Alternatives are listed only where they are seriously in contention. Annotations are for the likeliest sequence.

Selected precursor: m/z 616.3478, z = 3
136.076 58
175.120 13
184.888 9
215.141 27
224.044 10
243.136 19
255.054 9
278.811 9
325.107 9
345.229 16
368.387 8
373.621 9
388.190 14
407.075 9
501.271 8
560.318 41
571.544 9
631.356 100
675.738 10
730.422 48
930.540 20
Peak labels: 175.120 y1 | 345.229 y3 | 560.318 y5 | 631.356 y6 | 730.422 y7 | 930.540 y9 | 243.136 b2 | 388.190 b3-H2O | 501.271 b4-H2O | 215.141 a2 | 136.076 immonium Y
Top candidate: ELYLLDVASLVANTGIR
Confidence: 90%
Modifications: none
Calculated monoisotopic mass: 1846.0200 Da
Intensity explained: 80%
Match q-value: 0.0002
Protein's organism: Bacillus subtilis
Precursor neutral mass: 1846.022 Da
Order taken from the database: E1-L2, Y3-A8, S9-L10, N13-T14, G15-I16

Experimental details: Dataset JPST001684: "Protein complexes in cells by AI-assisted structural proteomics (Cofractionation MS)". The sample was taken from Bacillus subtilis subsp. subtilis str. 168. Recorded for this sample: strain: 168. Proteins were subjected to digestion with trypsin. What were the spectra measured on? Q Exactive.